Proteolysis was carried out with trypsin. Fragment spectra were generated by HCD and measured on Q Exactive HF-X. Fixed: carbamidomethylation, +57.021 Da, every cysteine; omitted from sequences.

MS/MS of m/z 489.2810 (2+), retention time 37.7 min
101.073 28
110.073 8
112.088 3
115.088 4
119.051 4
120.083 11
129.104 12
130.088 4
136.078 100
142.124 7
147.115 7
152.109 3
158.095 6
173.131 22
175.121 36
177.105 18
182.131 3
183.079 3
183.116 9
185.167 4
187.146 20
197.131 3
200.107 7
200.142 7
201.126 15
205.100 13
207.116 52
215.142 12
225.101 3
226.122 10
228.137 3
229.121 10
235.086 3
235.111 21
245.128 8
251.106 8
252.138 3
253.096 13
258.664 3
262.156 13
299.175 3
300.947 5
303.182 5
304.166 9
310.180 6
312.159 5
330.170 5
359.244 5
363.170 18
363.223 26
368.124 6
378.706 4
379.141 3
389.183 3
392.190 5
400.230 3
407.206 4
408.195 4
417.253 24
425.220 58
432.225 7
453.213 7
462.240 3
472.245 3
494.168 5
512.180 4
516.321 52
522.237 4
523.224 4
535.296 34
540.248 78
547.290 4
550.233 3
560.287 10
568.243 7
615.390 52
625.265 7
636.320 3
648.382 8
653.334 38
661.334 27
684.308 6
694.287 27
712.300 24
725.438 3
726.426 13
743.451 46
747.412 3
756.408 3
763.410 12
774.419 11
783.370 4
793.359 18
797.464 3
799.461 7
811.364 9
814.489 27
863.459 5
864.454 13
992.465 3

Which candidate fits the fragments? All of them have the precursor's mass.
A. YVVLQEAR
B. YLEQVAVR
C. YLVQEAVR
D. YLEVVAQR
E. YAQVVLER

YAQVVLER, option E. Matched b and y ions per candidate: 2 for A, 2 for B, 2 for C, 3 for D and 11 for E.

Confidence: 99%
Fragment matches:
imm. Q: 101.073
imm. R-17: 112.088
imm. Y: 136.078
y(1)-17: 158.095
y(1): 175.121
a(2): 207.116
b(2): 235.111
y(4)^2: 258.664
internal AQV: 299.175
y(2): 304.166
b(3): 363.170
y(6)-18^2: 363.223
y(3): 417.253
b(4): 462.240
y(4): 516.321
y(5): 615.390
y(6)-18: 725.438
y(6)-17: 726.426
y(6): 743.451
y(7)-17: 797.464
y(7): 814.489
Likely co-fragmented peptide: LTDIPQYK [z=2] - y(1) 147.115, b(2) 215.142, y(2) 310.180, b(3) 330.170, y(4) 535.296, y(5) 648.382, y(6) 763.410, y(7) 864.454